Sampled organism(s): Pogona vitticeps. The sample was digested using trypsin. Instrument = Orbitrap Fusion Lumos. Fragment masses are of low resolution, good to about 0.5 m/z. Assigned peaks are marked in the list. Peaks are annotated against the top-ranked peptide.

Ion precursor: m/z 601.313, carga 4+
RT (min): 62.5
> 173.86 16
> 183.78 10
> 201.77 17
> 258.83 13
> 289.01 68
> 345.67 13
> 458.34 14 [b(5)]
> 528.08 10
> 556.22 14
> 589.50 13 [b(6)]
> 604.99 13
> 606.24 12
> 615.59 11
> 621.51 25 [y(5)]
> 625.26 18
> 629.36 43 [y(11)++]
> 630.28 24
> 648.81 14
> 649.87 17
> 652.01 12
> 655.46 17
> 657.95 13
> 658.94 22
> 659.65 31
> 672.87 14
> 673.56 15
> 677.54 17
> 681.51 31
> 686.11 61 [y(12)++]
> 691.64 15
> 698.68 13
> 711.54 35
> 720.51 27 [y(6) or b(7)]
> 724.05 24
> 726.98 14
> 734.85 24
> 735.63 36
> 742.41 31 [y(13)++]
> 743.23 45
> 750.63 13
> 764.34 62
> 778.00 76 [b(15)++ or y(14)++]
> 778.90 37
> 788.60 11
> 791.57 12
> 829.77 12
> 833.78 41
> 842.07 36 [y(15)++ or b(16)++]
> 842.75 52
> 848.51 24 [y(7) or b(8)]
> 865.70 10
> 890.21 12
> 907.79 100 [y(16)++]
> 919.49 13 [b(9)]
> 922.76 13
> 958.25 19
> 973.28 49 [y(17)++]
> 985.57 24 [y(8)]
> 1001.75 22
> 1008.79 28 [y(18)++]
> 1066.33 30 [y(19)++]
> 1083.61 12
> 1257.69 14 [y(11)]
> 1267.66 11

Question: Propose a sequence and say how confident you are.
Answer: LSADAMMQALLGSKHKVSMDLR [99%]